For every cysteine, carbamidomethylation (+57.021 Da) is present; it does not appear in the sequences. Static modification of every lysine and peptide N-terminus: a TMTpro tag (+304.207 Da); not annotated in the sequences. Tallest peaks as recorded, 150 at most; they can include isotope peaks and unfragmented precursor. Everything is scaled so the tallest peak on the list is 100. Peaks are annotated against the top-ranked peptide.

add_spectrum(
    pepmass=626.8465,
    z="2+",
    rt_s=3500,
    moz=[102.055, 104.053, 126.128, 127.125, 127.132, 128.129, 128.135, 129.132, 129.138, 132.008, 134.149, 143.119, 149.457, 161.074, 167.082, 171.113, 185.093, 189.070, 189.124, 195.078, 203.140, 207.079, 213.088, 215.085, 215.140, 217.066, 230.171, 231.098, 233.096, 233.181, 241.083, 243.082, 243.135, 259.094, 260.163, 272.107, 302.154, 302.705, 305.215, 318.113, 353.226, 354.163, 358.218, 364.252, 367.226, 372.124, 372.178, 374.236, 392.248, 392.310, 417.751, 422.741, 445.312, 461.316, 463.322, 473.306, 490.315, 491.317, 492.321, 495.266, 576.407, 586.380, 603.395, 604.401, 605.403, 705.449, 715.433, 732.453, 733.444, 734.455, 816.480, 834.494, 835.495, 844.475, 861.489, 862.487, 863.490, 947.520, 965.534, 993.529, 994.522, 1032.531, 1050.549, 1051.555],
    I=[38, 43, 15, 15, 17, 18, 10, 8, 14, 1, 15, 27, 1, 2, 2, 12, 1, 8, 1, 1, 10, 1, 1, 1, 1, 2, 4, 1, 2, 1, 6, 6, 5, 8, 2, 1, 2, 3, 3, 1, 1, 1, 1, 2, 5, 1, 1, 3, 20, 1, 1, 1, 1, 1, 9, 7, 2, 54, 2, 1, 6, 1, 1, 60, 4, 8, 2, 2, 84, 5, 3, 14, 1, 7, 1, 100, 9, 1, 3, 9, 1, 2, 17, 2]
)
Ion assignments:
m/z 102.055: immonium E
m/z 104.053: immonium M
m/z 126.128: reporter ion
m/z 127.125: reporter ion
m/z 127.132: reporter ion
m/z 128.129: reporter ion
m/z 128.135: reporter ion
m/z 129.132: reporter ion
m/z 129.138: reporter ion
m/z 134.149: reporter ion
m/z 143.119: GL-CO internal
m/z 161.074: MG-CO internal
m/z 171.113: GL internal
m/z 189.070: MG internal
m/z 203.140: y2
m/z 215.140: LE-CO internal
m/z 231.098: EE-CO internal
m/z 241.083: EE-H2O internal
m/z 243.135: LE internal
m/z 259.094: EE internal
m/z 260.163: y3
m/z 302.154: MGL internal
m/z 305.215: intact tag
m/z 318.113: EMG internal
m/z 364.252: a1
m/z 372.178: LEE internal
m/z 392.248: b1
m/z 463.322: a2
m/z 473.306: b2-H2O
m/z 491.317: b2
m/z 492.321: b2 isotope
m/z 576.407: a3
m/z 604.401: b3
m/z 605.403: b3 isotope
m/z 705.449: a4
m/z 715.433: b4-H2O
m/z 733.444: b4
m/z 834.494: a5
m/z 835.495: a5 isotope
m/z 844.475: b5-H2O
m/z 862.487: b5
m/z 863.490: b5 isotope
m/z 965.534: a6
m/z 993.529: b6
m/z 1032.531: b7-H2O
m/z 1050.549: b7
m/z 1051.555: b7 isotope
Best hit: SVLEEMGLA
Confidence: near certain, 99%
PTMs: only the fixed ones
Chemical formula: C48[13C]7H94N10[15N]2O18S
Calculated mass: 1251.6705 Da
Cleavages seen: 7 of 8
Protein's organism: Mus musculus
Observed mass: 1251.678 Da

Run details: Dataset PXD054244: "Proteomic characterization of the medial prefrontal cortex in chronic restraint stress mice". Taxonomy: Mus musculus. Conditions of this sample: material: medial prefrontal cortex. Protein digestion was performed with trypsin. Which instrument? Orbitrap Fusion Lumos.